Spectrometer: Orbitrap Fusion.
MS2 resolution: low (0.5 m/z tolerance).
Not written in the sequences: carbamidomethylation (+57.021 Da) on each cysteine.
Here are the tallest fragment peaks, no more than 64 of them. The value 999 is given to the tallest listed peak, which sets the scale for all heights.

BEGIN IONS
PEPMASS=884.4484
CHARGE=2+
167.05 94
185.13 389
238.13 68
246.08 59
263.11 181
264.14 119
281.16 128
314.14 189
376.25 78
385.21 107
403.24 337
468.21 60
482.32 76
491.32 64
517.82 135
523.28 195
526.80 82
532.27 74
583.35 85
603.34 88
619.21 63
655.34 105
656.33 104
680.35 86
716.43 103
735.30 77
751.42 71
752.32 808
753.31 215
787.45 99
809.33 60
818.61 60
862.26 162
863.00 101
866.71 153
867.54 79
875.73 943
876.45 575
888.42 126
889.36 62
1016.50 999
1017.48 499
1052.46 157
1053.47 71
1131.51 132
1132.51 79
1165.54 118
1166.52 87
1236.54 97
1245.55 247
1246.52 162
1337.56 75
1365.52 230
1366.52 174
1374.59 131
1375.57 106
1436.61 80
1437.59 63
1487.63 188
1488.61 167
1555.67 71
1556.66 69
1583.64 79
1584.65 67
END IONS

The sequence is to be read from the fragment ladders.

Neutral precursor mass: 1766.882 Da, from m/z 884.4484 at charge 2+.

y series, C-terminal residue first, counted from water plus a proton (19.018):
y(n) 185.13: +166.11 = an unassigned stretch
y(n) 403.24: +218.11 = maybe A + F, or A + M(+15.99), or M + S; order not shown
y(n) 532.27: +129.03 = E
y(n) 603.34: +71.07 = A
y(n) 716.43: +113.09 = L/I
y(n) 787.45: +71.02 = A
y(n) 888.42: +100.97 = T
y(n) 1016.50: +128.08 = maybe K/Q, or A + G; order not shown
y(n) 1131.51: +115.01 = D
y(n) 1245.55: +114.04 = N
y(n) 1374.59: +129.04 = E
y(n) 1487.63: +113.04 = L/I
Step from the last y ion to MH+: 280.26 = an unassigned stretch

b ladder, read from the N-terminal end, beginning with a proton (1.007):
b(n) 281.16: +280.15 = an unassigned stretch
b(n) 523.28: +242.12 = maybe E + L/I, or K/Q + N; order not shown
b(n) 752.32: +229.04 = maybe D + N, or K/Q + T; order not shown
b(n) 809.33: +57.01 = G
b(n) 1052.46: +243.13 = maybe D + K/Q, or E + N, or G + W, or R + S; order not shown
b(n) 1165.54: +113.08 = L/I
b(n) 1236.54: +71.00 = A
b(n) 1365.52: +128.98 = E
b(n) 1436.61: +71.09 = A
b(n) 1583.64: +147.03 = F
From the end of the b ladder to the whole peptide (MH+, less water): 166.24 = an unassigned stretch

Between the cleavages of b 809.33 and y 888.42, by the precursor mass: 71.15 = A

That gives [280.15 Da]LENDGATALAEAF[166.11 Da]; these steps do not settle the rest. Mass does not tell L from I, so L stands for either.

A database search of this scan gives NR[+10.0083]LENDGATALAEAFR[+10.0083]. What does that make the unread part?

280.15 = NR[+10.0083] (calculated 280.152)
166.11 = R[+10.0083] (calculated 166.109)
The peptide's calculated mass is 1766.881 Da.

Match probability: 99%
Marked peaks: {"y1-H2O+": 167.05, "y1+": 185.13, "b2-H2O+": 263.11, "b2+": 281.16, "y2-H2O+": 314.14, "b3-H2O+": 376.25, "y3-H2O+": 385.21, "y3+": 403.24, "b9++": 491.32, "b4+": 523.28, "b10++": 526.80, "y4+": 532.27, "b11++": 583.35, "y5+": 603.34, "b5-H2O+": 619.21, "y6+": 716.43, "b6-NH3+": 735.30, "b6+": 752.32, "b6+ iso1": 753.31, "y7+": 787.45, "b7+": 809.33, "y15-H2O++": 818.61, "prec-H2O++": 875.73, "y8+": 888.42, "y8+ iso1": 889.36, "y10+": 1016.50, "y10+ iso1": 1017.48, "b10+": 1052.46, "b10+ iso1": 1053.47, "y11+": 1131.51, "y11+ iso1": 1132.51, "b11+": 1165.54, "b11+ iso1": 1166.52, "b12+": 1236.54, "y12+": 1245.55, "y12+ iso1": 1246.52, "a13+": 1337.56, "b13+": 1365.52, "b13+ iso1": 1366.52, "y13+": 1374.59, "y13+ iso1": 1375.57, "b14+": 1436.61, "b14+ iso1": 1437.59, "y14+": 1487.63, "y14+ iso1": 1488.61, "a15+": 1555.67, "b15+": 1583.64, "b15+ iso1": 1584.65}